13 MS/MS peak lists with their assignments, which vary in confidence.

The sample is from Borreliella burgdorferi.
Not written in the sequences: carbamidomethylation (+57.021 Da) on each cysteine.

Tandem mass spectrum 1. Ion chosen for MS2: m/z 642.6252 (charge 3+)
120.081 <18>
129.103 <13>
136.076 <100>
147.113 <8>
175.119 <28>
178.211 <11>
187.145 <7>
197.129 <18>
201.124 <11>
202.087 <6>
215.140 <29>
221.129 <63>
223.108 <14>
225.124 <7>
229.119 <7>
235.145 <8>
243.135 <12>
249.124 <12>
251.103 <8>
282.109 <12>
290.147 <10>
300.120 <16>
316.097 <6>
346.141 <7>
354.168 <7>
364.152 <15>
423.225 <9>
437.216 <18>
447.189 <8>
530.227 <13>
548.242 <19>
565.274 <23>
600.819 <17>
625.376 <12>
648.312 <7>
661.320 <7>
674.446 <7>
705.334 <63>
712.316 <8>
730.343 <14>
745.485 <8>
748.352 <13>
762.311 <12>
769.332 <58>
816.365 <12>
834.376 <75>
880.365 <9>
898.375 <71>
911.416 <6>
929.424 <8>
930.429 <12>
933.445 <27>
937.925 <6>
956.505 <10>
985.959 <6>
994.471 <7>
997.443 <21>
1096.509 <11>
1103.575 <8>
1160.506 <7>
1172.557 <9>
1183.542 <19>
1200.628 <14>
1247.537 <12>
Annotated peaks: y1 +R (175.12); y2 +D (290.15); y3 +F (437.22); y4 +Q (565.27); y5 +M(ox) (712.32); y6 +G (769.33); y7 +E (898.38); y8 +V (997.44); y9 +Y (1160.51); y10 +S (1247.54); b2 +TF (249.12); b3 +D (364.15); b8 (929.42); y5-CH4SO (648.31); y6-CH4SO (705.33); y7-CH4SO (834.38); y7-H2O (880.37); y8-CH4SO (933.45); y9-CH4SO (1096.51); y10-CH4SO (1183.54); b3-H2O (346.14); b4-H2O (447.19); b5-H2O (548.24); b6-H2O (661.32); b7-H2O (748.35); b8-H2O (911.42); a2 (221.13); int TI-CO (187.15); int TI-H2O (197.13); int IS (201.12); int TI (215.14); int SY-CO (223.11); int VE (229.12); int SY (251.10); immonium F (120.08); immonium Y (136.08)
Interpretation: TFDTTISYVEGM(ox)QFDR
P(correct): 99%
Bonds covered: 12 of 15
Observed mass: 1924.854 Da
Order not shown by the fragments: T1-F2, T4-I6

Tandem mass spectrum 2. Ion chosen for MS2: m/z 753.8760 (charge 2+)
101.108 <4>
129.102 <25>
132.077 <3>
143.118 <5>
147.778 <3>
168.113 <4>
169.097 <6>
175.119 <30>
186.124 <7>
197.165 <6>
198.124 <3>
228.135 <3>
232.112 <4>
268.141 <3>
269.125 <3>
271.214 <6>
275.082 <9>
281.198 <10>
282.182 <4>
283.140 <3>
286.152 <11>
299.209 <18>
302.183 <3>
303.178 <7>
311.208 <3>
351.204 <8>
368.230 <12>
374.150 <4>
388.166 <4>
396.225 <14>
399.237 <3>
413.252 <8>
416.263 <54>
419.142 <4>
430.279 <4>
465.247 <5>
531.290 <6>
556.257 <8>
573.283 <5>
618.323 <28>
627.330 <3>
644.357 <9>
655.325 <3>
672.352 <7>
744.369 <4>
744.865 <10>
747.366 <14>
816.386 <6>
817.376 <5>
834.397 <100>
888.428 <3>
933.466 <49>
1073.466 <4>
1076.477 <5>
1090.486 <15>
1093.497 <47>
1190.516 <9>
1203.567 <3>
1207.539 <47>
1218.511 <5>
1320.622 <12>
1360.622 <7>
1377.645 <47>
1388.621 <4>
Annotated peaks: y1 +R (175.12); y2 +Q (303.18); y3 +I (416.26); y4 +D (531.29); y5 +S (618.32); y6 +E (747.37); y7 +S (834.40); y8 +V (933.47); y9 +C (1093.50); y10 +N (1207.54); y11 +L (1320.62); y12 +G (1377.65); b2 +KG (186.12); b3 +L (299.21); b4 +N (413.25); b5 +C (573.28); b6 +V (672.35); b8 +SE (888.43); b10 +SD (1090.49); b11 +I (1203.57); y2-NH3 (286.15); y3-NH3 (399.24); y7-H2O (816.39); y7-NH3 (817.38); y9-NH3 (1076.48); y10-NH3 (1190.52); y12-NH3 (1360.62); b2-H2O (168.11); b2-NH3 (169.10); b3-H2O (281.20); b3-NH3 (282.18); b4-NH3 (396.23); b5-NH3 (556.26); b6-NH3 (655.33); b10-NH3 (1073.47); a1 (101.11); a3 (271.21); a6 (644.36); prec-H2O 2+ (744.37); prec-NH3 2+ (744.87); int LN (228.14); int NC (275.08); int NCV (374.15); int LNC (388.17); int SESD (419.14)
Interpretation: KGLNCVSESDIQR as its M+1 isotope
P(correct): 99%
Bonds covered: 12 of 12
Observed mass: 1505.737 Da (M+1 peak)
Order not shown by the fragments: none

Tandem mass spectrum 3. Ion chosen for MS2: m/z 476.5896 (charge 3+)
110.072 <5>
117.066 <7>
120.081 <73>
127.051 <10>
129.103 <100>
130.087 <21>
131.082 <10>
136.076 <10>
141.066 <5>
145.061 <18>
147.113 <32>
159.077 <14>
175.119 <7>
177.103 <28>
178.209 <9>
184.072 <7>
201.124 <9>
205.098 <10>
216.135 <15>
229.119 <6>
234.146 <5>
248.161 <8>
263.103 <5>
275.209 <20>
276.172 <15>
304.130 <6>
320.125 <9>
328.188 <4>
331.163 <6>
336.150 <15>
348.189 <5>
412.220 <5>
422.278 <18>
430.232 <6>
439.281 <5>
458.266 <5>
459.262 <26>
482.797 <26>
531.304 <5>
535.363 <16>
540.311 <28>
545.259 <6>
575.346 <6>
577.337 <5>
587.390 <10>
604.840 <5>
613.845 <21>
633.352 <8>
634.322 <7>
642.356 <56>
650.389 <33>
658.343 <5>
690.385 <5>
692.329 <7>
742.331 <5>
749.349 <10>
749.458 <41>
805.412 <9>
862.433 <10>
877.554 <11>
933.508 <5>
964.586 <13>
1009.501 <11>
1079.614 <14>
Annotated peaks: y1 +K (147.11); y2 +K (275.21); y3 +F (422.28); y4 +I (535.36); y5 +D (650.39); y6 +V (749.46); y7 +K (877.55); y7 2+ (439.28); y8 +S (964.59); y8 2+ (482.80); y9 +D (1079.61); y9 2+ (540.31); y10 2+ +F (613.85); y11 2+ +G (642.36); y1-H2O (129.10); y1-NH3 (130.09); y9-H2O 2+ (531.30); y10-H2O 2+ (604.84); int GF-CO (177.10); int DI-CO (201.12); int GF (205.10); int SK (216.14); int DI (229.12); int FD (263.10); int FK (276.17); int GFD (320.13); int VDI (328.19); int DSK (331.16); int DSKV (430.23); immonium F (120.08)
Interpretation: (ac)-TGFDSKVDIFKK as its M+1 isotope
P(correct): 99%
Bonds covered: 11 of 11
Observed mass: 1426.747 Da (M+1 peak)
Order not shown by the fragments: none

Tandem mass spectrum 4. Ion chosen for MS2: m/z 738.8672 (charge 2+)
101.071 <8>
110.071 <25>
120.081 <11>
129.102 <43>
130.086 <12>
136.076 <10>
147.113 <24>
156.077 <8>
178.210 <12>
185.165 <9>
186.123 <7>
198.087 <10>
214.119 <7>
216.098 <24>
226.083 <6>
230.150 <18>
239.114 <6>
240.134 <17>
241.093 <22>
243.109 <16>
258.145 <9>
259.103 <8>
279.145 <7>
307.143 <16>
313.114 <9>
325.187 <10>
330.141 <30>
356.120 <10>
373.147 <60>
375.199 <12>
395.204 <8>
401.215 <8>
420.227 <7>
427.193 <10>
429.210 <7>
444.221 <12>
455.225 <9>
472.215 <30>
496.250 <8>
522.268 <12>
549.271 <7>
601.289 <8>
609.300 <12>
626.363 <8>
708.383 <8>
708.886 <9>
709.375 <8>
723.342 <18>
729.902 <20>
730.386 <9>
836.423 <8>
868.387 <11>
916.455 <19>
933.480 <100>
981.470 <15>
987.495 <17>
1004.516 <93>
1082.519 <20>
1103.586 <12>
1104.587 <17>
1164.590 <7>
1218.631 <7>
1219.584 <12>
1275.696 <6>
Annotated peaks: y1 +K (147.11); y3 +NN (375.20); y4 +F (522.27); y5 +S (609.30); y6 +N (723.34); y7 +L (836.42); y8 +P (933.48); y9 +A (1004.52); y10 +V (1103.59); y1-H2O (129.10); y1-NH3 (130.09); y8-NH3 (916.46); y9-NH3 (987.50); int NV-CO (186.12); int NV (214.12); int PLN (325.19); immonium F (120.08); y10 isotope (1104.59)
Interpretation: (ac)-SQ(deam)NVAPLNSFNNK as its M+1 isotope
P(correct): 45%
Other contenders: (ac)-SQN(deam)VAPLNSFNNK as its M+1 isotope, 45%
Observed mass: 1475.720 Da (M+1 peak)

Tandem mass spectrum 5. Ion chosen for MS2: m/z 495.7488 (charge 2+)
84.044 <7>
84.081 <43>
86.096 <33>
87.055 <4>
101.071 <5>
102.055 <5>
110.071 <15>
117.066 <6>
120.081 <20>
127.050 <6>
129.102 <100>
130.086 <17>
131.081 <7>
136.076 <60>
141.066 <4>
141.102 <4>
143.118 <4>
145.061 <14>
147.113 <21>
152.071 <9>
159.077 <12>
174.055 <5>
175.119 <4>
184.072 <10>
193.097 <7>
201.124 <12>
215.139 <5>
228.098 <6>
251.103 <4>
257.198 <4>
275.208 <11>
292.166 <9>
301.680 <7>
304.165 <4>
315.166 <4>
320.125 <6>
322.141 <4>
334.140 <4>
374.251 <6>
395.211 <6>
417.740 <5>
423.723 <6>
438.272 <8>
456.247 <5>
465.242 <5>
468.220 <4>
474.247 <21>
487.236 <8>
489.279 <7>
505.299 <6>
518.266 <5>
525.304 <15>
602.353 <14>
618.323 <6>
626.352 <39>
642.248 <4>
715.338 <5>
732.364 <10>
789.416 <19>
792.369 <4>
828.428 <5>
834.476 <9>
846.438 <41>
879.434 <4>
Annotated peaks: y1 +K (147.11); y2 +K (275.21); y3 +Y (438.27); y4 +S (525.30); y5 +T (626.35); y6 +Y (789.42); y6 2+ (395.21); y7 +G (846.44); y7 2+ (423.72); y1-H2O (129.10); y1-NH3 (130.09); y2-H2O (257.20); y7-H2O (828.43); int GYT (322.14); immonium K-NH3 (84.08); immonium Y (136.08)
Interpretation: (ac)-TGYTSYKK as its M+1 isotope
P(correct): 90%
Bonds covered: 7 of 7
Observed mass: 989.483 Da (M+1 peak)
Order not shown by the fragments: none

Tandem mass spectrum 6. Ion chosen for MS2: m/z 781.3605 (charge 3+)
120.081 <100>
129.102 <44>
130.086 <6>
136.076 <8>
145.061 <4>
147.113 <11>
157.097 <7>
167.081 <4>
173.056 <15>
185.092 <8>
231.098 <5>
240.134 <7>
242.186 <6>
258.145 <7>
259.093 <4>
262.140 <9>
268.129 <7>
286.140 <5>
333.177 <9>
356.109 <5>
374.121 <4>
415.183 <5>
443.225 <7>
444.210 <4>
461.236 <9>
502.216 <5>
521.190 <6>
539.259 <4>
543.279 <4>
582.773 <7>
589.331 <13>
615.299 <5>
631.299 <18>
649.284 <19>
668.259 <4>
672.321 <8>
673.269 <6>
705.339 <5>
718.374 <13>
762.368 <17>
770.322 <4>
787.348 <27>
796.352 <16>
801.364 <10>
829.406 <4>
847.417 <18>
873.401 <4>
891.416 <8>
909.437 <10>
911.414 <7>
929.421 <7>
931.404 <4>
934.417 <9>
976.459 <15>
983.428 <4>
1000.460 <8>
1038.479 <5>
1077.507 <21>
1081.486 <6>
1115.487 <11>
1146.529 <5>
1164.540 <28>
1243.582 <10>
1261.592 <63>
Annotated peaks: y1 +K (147.11); y2 +D (262.14); y3 +A (333.18); y4 +Q (461.24); y5 +K (589.33); y6 +E (718.37); y7 +E (847.42); y8 +E (976.46); y9 +T (1077.51); y9 2+ (539.26); y10 +S (1164.54); y10 2+ (582.77); y11 +P (1261.59); y11 2+ (631.30); y1-H2O (129.10); y1-NH3 (130.09); y4-H2O (443.23); y4-NH3 (444.21); y7-H2O (829.41); y10-H2O (1146.53); y11-H2O (1243.58); int PS-CO (157.10); int PS-H2O (167.08); int PS (185.09); int TE (231.10); int KE-H2O (240.13); int IK (242.19); int KE (258.15); int EE (259.09); int PST-H2O (268.13); int PST (286.14); int EED-H2O (356.11); int EED (374.12); int PSTE (415.18); int KEED (502.22); int EEDF (521.19); int PSTEEE (673.27); immonium F (120.08)
Interpretation: (ac)-EIKEEDFFPSTEEEKQADK as its M+1 isotope
P(correct): 99%
Bonds covered: 11 of 18
Observed mass: 2341.060 Da (M+1 peak)
Order not shown by the fragments: E1-F8

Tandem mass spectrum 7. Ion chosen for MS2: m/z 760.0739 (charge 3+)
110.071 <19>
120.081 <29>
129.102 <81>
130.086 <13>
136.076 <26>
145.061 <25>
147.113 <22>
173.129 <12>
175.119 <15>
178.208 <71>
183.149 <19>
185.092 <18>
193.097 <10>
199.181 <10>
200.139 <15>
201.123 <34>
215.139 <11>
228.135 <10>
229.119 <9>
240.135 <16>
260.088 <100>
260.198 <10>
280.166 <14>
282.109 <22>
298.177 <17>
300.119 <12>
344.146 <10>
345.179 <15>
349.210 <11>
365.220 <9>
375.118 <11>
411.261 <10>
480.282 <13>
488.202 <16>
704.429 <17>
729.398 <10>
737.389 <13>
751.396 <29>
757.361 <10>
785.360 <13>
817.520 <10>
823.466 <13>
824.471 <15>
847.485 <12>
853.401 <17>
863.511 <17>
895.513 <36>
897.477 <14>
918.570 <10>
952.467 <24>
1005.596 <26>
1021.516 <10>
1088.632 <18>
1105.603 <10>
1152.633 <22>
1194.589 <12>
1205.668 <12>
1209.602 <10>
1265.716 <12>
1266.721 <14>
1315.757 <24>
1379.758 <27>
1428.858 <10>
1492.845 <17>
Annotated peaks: y1 +K (147.11); y3 +TT (349.21); y6 +LNK (704.43); y7 +I (817.52); y8 +T (918.57); y9 +S (1005.60); y10 +M(ox) (1152.63); y11 +L (1265.72); y12 +N (1379.76); y13 +I (1492.85); y16 2+ +PSI (895.51); b2 +SG (145.06); b3 +D (260.09); b5 +ID (488.20); b8 +PSI (785.36); y1-H2O (129.10); y1-NH3 (130.09); y10-CH4SO (1088.63); y12-CH4SO (1315.76); y13-CH4SO (1428.86); y16-CH4SO 2+ (863.51); int PSI-H2O (280.17); int DPS-H2O (282.11); int PSI (298.18); int DPS (300.12); int DID (344.15); int PSII (411.26); y11 isotope (1266.72)
Interpretation: SGDIDPSIINLM(ox)STILNKTTK as its M+1 isotope
P(correct): 99%
Bonds covered: 13 of 20
Observed mass: 2277.200 Da (M+1 peak)
Order not shown by the fragments: S1-G2, I4-D5, P6-I8, L16-K18

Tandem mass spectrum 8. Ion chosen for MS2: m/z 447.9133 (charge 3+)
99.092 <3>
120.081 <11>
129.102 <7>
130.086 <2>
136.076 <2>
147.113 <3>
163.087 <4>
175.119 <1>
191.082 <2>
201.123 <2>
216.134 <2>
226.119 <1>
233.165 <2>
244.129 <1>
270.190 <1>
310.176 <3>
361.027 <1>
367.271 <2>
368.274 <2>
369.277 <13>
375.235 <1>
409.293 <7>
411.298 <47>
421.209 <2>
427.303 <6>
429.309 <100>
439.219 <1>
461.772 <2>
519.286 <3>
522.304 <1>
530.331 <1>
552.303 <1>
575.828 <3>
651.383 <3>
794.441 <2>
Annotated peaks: none made
Interpretation: unassigned
Observed mass: 1340.718 Da

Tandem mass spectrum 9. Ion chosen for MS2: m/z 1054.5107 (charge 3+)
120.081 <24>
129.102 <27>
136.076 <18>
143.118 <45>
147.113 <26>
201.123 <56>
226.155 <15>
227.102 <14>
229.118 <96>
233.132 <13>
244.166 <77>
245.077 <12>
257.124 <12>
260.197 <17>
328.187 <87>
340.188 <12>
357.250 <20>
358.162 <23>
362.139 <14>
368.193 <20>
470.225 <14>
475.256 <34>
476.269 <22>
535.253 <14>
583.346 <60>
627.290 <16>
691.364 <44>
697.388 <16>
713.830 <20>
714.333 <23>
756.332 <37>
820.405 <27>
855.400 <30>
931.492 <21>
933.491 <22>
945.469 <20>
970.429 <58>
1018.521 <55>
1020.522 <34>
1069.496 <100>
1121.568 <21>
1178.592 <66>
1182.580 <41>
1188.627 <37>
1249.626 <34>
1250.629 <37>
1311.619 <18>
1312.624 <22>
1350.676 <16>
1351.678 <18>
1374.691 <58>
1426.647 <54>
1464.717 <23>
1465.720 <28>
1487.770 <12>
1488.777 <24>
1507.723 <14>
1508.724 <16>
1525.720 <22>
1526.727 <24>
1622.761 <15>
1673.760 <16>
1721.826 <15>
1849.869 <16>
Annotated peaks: y1 +K (147.11); y2 +P (244.17); y3 +L (357.25); y5 +PE (583.35); y6 +N (697.39); y8 +SF (931.49); y9 +S (1018.52); y11 +GL (1188.63); y13 +GE (1374.69); y14 +I (1487.77); y26 2+ (1465.72); b5 (627.29); b6 +E (756.33); b7 +V (855.40); b8 +D (970.43); b9 +V (1069.50); b9 2+ (535.25); b10 +I (1182.58); b11 +E (1311.62); b12 +D (1426.65); b12 2+ (713.83); b13 +V (1525.72); y1-H2O (129.10); y2-H2O (226.16); b15-CH4SO (1721.83); int LS (201.12); int PE (227.10); int EV (229.12); int ED (245.08); int DVI (328.19); int PEL (340.19); int IED (358.16); int DVM(ox) (362.14); immonium F (120.08); b12 2+ isotope (714.33); b11 isotope (1312.62); y14 isotope (1488.78); b13 isotope (1526.73)
Interpretation: NDFLHEVDVIEDVM(ox)IGEGLSSFNPELPK as its M+2 isotope
P(correct): 99%
Bonds covered: 20 of 27
Observed mass: 3160.510 Da (M+2 peak)
Order not shown by the fragments: N1-D2, F3-H5, G16-E17, G18-L19, S21-F22, P24-E25

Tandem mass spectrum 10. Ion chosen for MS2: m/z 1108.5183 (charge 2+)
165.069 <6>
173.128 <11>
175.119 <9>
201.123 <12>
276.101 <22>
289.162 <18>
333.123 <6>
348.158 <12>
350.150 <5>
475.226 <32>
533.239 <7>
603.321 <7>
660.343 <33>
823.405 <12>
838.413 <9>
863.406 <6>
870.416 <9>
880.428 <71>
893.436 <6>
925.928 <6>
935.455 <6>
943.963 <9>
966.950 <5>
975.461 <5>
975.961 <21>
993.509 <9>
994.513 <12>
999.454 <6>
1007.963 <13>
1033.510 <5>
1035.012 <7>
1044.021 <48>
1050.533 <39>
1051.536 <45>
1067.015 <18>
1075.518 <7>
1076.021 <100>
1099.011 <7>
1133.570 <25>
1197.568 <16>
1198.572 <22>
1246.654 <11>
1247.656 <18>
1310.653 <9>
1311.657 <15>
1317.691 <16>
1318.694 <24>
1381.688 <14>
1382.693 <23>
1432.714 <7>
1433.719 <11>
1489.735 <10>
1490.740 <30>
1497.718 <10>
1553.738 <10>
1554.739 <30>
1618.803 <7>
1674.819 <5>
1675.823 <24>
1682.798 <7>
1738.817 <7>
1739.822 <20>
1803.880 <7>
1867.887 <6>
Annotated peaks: y1 +R (175.12); y2 +N (289.16); y4 +GE (475.23); y5 +K (603.32); y6 +G (660.34); y7 +Y (823.41); y8 +G (880.43); y9 +I (993.51); y10 +G (1050.53); y11 +M(ox) (1197.57); y12 +L (1310.65); y13 +A (1381.69); y15 +GD (1553.74); y17 +GQ (1738.82); b2 +SI (201.12); b3 +M(ox) (348.16); b5 +QG (533.24); b17 (1739.82); b17 2+ (870.42); y8-NH3 (863.41); y10-NH3 (1033.51); y11-CH4SO (1133.57); y12-CH4SO (1246.65); y13-CH4SO (1317.69); y14-CH4SO (1432.71); y15-CH4SO (1489.74); y17-CH4SO (1674.82); b10-H2O (999.45); b17-CH4SO (1675.82); a2 (173.13); prec-CH4SO 2+ (1075.52); prec-NH3 2+ (1099.01); int M(ox)QG (333.12); y9 isotope (994.51); y10 isotope (1051.54); prec-CH4SO 2+ isotope (1076.02); y11 isotope (1198.57); y12-CH4SO isotope (1247.66); y12 isotope (1311.66); y13-CH4SO isotope (1318.69); y13 isotope (1382.69); y14-CH4SO isotope (1433.72); y15-CH4SO isotope (1490.74); y15 isotope (1554.74)
Interpretation: SIM(ox)QGQGDALM(ox)GIGYGKGENR as its M+2 isotope
P(correct): 80%
Other contenders: SIM(ox)QGQ(deam)GDALM(ox)GIGYGKGENR as its M+1 isotope, 20%
Observed mass: 2215.022 Da (M+2 peak)

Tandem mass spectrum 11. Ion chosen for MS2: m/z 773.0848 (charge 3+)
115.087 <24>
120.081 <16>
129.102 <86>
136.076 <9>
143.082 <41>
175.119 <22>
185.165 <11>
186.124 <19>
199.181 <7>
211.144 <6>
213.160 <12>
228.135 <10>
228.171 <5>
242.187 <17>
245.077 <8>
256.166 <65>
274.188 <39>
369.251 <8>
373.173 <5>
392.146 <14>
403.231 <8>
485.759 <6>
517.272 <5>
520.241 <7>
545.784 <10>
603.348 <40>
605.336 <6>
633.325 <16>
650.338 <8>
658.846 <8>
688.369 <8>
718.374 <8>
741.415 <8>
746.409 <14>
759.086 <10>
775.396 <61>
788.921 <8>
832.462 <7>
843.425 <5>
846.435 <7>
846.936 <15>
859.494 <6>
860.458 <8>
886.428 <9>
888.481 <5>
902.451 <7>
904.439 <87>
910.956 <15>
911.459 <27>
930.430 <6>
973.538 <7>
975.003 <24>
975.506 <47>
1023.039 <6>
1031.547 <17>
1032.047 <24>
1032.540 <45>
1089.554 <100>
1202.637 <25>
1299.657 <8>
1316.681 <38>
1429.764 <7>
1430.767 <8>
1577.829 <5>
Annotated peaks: y1 +R (175.12); y2 +V (274.19); y3 +E (403.23); y5 +TV (603.35); y6 +D (718.37); y7 +G (775.40); y8 +E (904.44); y9 +K (1032.54); y10 +G (1089.55); y11 +L (1202.64); y12 +N (1316.68); y12 2+ (658.85); y13 +I (1429.76); y14 2+ +F (788.92); y15 2+ +D (846.44); y16 2+ +E (910.96); y17 2+ +K (975.00); y17 3+ (650.34); y18 2+ +L (1031.55); y8-H2O (886.43); y12-NH3 (1299.66); y16-NH3 2+ (902.45); y18-NH3 2+ (1023.04); int GK (186.12); int IN (228.14); int LK (242.19); int ED (245.08); int KED (373.17); int EDF (392.15); int KEDF (520.24); immonium F (120.08); y15 2+ isotope (846.94); y16 2+ isotope (911.46); y17 2+ isotope (975.51); y18 2+ isotope (1032.05); y13 isotope (1430.77)
Interpretation: (ac)-VILKEDFINLGKEGDTVEVR as its M+1 isotope
P(correct): 99%
Bonds covered: 17 of 19
Observed mass: 2316.233 Da (M+1 peak)
Order not shown by the fragments: V1-I2, T16-V17

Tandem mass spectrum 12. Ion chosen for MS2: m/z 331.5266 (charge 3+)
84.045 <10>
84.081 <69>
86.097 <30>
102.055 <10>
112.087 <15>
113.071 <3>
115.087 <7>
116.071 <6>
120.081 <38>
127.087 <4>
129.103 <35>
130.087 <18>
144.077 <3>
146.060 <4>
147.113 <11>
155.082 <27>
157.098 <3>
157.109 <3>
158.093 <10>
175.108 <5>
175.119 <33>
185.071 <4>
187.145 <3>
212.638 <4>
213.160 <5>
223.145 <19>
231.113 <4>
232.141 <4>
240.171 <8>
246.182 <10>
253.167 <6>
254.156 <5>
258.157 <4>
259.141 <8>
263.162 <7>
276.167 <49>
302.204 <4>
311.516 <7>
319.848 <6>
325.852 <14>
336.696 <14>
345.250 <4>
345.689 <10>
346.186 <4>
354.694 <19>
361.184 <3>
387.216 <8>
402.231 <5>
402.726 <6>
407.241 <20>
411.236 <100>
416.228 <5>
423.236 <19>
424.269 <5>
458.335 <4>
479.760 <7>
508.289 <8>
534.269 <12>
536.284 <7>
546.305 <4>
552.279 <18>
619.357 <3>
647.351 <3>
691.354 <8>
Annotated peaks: none made
Interpretation: unassigned
Observed mass: 991.558 Da

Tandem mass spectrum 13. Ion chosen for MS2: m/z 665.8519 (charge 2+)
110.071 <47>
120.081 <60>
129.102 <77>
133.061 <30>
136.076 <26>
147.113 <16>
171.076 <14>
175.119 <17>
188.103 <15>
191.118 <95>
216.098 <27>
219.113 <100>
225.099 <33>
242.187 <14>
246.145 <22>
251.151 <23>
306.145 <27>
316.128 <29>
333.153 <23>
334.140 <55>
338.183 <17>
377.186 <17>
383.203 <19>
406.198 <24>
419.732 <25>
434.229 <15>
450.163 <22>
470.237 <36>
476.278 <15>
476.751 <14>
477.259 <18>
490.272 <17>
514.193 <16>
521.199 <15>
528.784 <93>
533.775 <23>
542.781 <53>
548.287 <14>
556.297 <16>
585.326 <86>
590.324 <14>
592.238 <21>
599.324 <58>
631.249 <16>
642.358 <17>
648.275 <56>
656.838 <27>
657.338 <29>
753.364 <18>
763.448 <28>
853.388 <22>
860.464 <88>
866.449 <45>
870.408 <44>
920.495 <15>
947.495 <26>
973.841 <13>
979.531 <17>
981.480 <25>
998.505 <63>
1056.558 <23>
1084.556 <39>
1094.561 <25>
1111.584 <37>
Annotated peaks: y1 +N (133.06); y2 +L (246.15); y3 +H (383.20); y4 +S (470.24); y7 +ERN(deam) (870.41); y8 +K (998.51); y9 +I (1111.58); y9 2+ (556.30); b2 +AF (219.11); b7 (860.46); b8 +S (947.50); b9 +H (1084.56); b9 2+ (542.78); b10 2+ +L (599.32); y7-NH3 (853.39); y8-NH3 (981.48); y9-NH3 (1094.56); b9-H2O 2+ (533.78); b10-H2O 2+ (590.32); a2 (191.12); a9 (1056.56); prec-NH3 2+ (656.84); int SH (225.10); int IK (242.19); int HL (251.15); int SHL (338.18); immonium H (110.07); immonium F (120.08); prec-NH3 2+ isotope (657.34)
Interpretation: AFIKERN(deam)SHLN as its M+1 isotope
P(correct): 99%
Bonds covered: 7 of 10
Observed mass: 1329.689 Da (M+1 peak)
Order not shown by the fragments: A1-F2, E5-N7